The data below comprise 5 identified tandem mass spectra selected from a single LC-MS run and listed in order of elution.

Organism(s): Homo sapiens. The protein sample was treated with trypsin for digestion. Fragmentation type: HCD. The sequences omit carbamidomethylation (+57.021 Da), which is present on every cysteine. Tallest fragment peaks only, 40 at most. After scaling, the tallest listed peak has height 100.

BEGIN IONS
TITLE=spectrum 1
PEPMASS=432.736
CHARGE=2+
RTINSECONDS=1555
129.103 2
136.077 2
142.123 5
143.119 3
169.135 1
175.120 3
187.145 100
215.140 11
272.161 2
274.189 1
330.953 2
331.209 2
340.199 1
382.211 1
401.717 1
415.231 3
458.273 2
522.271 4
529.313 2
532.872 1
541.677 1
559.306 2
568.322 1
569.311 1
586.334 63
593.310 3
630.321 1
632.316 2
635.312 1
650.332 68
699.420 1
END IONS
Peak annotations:
175.120 → y1 +R
274.189 → y2 +V
522.271 → y4 +TM(ox)
593.310 → y5 +A
650.332 → y6 +G
382.211 → y7++ +I
215.140 → b2 +TI
272.161 → b3 +G
458.273 → y4-CH4SO
529.313 → y5-CH4SO
586.334 → y6-CH4SO
632.316 → y6-H2O
699.420 → y7-CH4SO
187.145 → a2
Putative peptide: TIGATM(ox)VR (0.99)
Calculated monoisotopic mass: 863.4535 Da; Protein's organism: Homo sapiens

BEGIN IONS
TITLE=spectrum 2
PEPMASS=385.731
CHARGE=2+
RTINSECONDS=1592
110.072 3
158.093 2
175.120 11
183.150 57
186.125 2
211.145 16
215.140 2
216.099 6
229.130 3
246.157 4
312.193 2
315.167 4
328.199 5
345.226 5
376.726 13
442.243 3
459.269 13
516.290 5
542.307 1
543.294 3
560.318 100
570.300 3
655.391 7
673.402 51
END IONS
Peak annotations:
175.120 → y1 +R
246.157 → y2 +A
345.226 → y3 +V
459.269 → y4 +N
560.318 → y5 +T
673.402 → y6 +L
211.145 → b2 +PL
312.193 → b3 +T
158.093 → y1-NH3
229.130 → y2-NH3
328.199 → y3-NH3
442.243 → y4-NH3
542.307 → y5-H2O
543.294 → y5-NH3
655.391 → y6-H2O
183.150 → a2
376.726 → precursor-H2O++
215.140 → internal-LT
216.099 → internal-TN
315.167 → internal-TNV
Putative peptide: PLTNVAR (0.99)
Calculated monoisotopic mass: 769.4446 Da; Protein's organism: Homo sapiens

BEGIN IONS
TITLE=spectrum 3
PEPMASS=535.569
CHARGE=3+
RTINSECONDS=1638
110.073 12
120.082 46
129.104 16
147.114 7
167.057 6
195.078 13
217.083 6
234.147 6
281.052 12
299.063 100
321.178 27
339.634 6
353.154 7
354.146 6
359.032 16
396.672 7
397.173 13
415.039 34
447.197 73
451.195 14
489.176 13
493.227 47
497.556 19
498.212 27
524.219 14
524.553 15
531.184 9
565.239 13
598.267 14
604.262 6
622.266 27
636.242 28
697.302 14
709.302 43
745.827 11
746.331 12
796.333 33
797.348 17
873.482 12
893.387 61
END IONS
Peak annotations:
147.114 → y1 +K
234.147 → y2 +S
321.178 → y3 +S
493.227 → y5 +GD
622.266 → y6 +E
709.302 → y7 +S
796.333 → y8 +S
893.387 → y9 +P
447.197 → y9++
697.302 → y13++
745.827 → y14++ +P
497.556 → y14+++
565.239 → b5
129.104 → y1-H2O
604.262 → y6-H2O
195.078 → b2-NH3
396.672 → b7-NH3++
217.083 → internal-TN(deam)
451.195 → internal-PTN(deam)H
598.267 → internal-PTN(deam)HF
110.073 → Imm-H
120.082 → Imm-F
746.331 → y14++ M+1
Putative peptide: NPTN(deam)HFPSSEGDSSK (0.99)
Calculated monoisotopic mass: 1603.6750 Da; Protein's organism: Homo sapiens

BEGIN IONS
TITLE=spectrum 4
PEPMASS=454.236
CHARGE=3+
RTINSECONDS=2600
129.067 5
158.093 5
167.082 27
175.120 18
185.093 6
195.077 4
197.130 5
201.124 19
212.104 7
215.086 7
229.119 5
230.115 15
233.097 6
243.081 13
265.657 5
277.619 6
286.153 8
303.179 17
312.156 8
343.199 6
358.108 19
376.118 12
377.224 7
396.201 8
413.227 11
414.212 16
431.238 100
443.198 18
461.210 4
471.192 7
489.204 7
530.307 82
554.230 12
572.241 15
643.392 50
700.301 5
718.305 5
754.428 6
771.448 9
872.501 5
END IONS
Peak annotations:
175.120 → y1 +R
303.179 → y2 +Q
431.238 → y3 +Q
530.307 → y4 +V
265.657 → y4++
643.392 → y5 +L
771.448 → y6 +Q
872.501 → y7 +T
376.118 → b3 +EMD
489.204 → b4 +I
718.305 → b6 +TQ
158.093 → y1-NH3
286.153 → y2-NH3
413.227 → y3-H2O
414.212 → y3-NH3
754.428 → y6-NH3
243.081 → b2-H2O
358.108 → b3-H2O
471.192 → b4-H2O
572.241 → b5-H2O
700.301 → b6-H2O
233.097 → a2
461.210 → a4
201.124 → internal-DI-CO
212.104 → internal-TQ-H2O
229.119 → internal-DI
230.115 → internal-TQ
343.199 → internal-ITQ
Putative peptide: EMDITQLVQQR (0.99)
Calculated monoisotopic mass: 1359.6816 Da; Protein's organism: Homo sapiens

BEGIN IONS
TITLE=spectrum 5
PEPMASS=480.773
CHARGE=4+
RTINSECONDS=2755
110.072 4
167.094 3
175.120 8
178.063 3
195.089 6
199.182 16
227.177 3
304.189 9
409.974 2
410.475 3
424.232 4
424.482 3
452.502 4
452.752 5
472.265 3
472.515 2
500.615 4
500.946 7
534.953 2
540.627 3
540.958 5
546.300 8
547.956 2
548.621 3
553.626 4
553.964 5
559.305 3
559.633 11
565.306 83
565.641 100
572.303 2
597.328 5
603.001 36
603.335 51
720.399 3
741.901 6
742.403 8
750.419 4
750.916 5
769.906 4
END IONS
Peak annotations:
175.120 → y1 +R
304.189 → y4++ +LYR
572.303 → y8++
750.419 → y11++ +SLR
500.615 → y11+++
546.300 → y12+++ +H
409.974 → y12++++
565.306 → y13+++ +G
424.232 → y13++++
603.001 → y14+++ +L
452.502 → y14++++
227.177 → b2 +LL
741.901 → y11-NH3++
199.182 → a2
167.094 → internal-GH-CO
195.089 → internal-GH
110.072 → Imm-H
424.482 → y13++++ M+1
452.752 → y14++++ M+1
500.946 → y11+++ M+1
565.641 → y13+++ M+1
603.335 → y14+++ M+1
742.403 → y11-NH3++ M+1
750.916 → y11++ M+1
Putative peptide: LLGHSLRYMLELYRR (0.99)
Calculated monoisotopic mass: 1919.0564 Da; Protein's organism: Homo sapiens